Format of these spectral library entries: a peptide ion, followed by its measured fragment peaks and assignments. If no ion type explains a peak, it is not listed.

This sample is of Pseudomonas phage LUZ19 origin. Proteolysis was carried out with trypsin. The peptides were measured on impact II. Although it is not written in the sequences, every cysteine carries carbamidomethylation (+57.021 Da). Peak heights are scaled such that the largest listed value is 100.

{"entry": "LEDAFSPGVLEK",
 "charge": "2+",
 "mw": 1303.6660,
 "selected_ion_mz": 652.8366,
 "ions": {"215.136": [31, "a_2"],"243.129": [48, "b_2"],"276.153": [9, "y_2"],"316.110": [9, "int(EDA)"],"340.142": [8, "b_3-H2O"],"358.160": [47, "b_3"],"372.211": [100, "y_3-NH3"],"389.236": [11, "y_3"],"401.199": [12, "a_4"],"429.195": [37, "b_4"],"463.182": [7, "int(EDAF)"],"576.263": [20, "b_5"],"642.381": [59, "y_6"],"729.413": [86, "y_7"],"876.477": [69, "y_8"],"947.518": [25, "y_9"],"1062.549": [100, "y_10"]}}
ID confidence: confident

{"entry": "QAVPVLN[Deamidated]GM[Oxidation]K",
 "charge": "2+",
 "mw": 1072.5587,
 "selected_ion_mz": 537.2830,
 "ions": {"172.104": [9, "a_2"],"182.089": [18, "b_2-H2O"],"200.099": [36, "b_2"],"281.158": [22, "b_3-H2O"],"282.141": [19, "b_3-NH3"],"287.167": [15, "y_3-CH4SO"],"299.168": [46, "b_3"],"310.209": [7, "int(PVL)"],"320.088": [7, "int(N[Deamidated]GM[Oxidation])"],"351.165": [26, "y_3"],"402.194": [35, "y_4-CH4SO"],"425.234": [19, "int(PVLN[Deamidated])"],"466.193": [51, "y_4"],"477.278": [7, "b_5-H2O"],"515.281": [28, "y_5-CH4SO"],"528.272": [9, "precursor-H2O^2"],"579.279": [50, "y_5"],"678.344": [17, "y_6"],"711.400": [77, "y_7-CH4SO"],"775.400": [100, "y_7"],"810.469": [8, "y_8-CH4SO"],"874.472": [10, "y_8"]}}
ID confidence: confident

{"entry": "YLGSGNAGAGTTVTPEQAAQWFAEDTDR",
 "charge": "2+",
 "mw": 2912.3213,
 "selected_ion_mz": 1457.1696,
 "ions": {"175.116": [6, "y_1"],"290.142": [8, "y_2"],"391.192": [23, "y_3"],"506.218": [58, "y_4"],"592.273": [14, "b_6"],"635.262": [51, "y_5"],"645.291": [7, "b_7-H2O"],"646.281": [13, "b_7-NH3"],"663.304": [48, "b_7"],"702.308": [30, "b_8-H2O"],"706.299": [85, "y_6"],"720.337": [14, "b_8"],"763.378": [10, "a_9"],"773.360": [7, "b_9-H2O"],"774.344": [29, "b_9-NH3"],"791.368": [38, "b_9"],"831.373": [16, "b_10-NH3"],"848.388": [10, "b_10"],"853.365": [67, "y_7"],"931.421": [21, "b_11-H2O"],"949.442": [21, "b_11"],"1032.489": [20, "b_12-H2O"],"1039.457": [68, "y_8"],"1050.489": [10, "b_12"],"1131.543": [34, "b_13-H2O"],"1149.544": [25, "b_13"],"1167.503": [29, "y_9"],"1232.601": [42, "b_14-H2O"],"1238.544": [10, "y_10"],"1250.609": [50, "b_14"],"1310.598": [13, "y_26-NH3^2"],"1319.084": [20, "y_26^2"],"1448.175": [26, "precursor-H2O^2"],"1663.743": [100, "y_14"],"1764.794": [49, "y_15"],"1863.867": [7, "y_16"],"2122.999": [11, "y_19"]}}
ID confidence: confident